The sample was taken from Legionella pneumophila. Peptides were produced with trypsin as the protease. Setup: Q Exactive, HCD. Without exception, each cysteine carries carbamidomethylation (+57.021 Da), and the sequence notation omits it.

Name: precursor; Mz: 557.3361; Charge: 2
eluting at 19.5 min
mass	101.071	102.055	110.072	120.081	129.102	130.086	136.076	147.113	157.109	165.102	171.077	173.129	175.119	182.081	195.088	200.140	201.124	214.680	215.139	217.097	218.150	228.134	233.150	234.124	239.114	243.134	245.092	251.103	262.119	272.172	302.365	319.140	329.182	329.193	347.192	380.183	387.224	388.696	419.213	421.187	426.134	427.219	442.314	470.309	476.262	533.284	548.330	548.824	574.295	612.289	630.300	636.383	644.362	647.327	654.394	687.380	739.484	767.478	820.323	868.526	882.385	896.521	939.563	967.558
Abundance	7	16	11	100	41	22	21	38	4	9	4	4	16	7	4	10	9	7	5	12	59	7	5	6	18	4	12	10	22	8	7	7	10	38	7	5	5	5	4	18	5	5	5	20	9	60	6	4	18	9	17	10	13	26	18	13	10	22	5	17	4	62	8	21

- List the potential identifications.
    RTIVPSLEAK (confidence 99%)

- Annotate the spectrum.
  102.055 is immonium E; 129.102 is y1-H2O; 130.086 is y1-NH3; 147.113 is y1; 200.140 is y2-H2O; 201.124 is y2-NH3; 218.150 is y2; 329.182 is y3-H2O; 347.192 is y3; 427.219 is internal PSLE; 442.314 is a4; 470.309 is b4; 548.330 is p-H2O++; 548.824 is p-NH3++; 636.383 is b6-H2O; 644.362 is y6; 654.394 is b6; 739.484 is a7; 767.478 is b7; 868.526 is a8; 896.521 is b8; 939.563 is a9; 967.558 is b9

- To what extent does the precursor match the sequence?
  Expected m/z 557.3350; deviation +2.1 ppm.

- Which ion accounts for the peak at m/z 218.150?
  The signal at m/z 218.150 corresponds to y2, namely the last 2 residues (AK), charge 1+.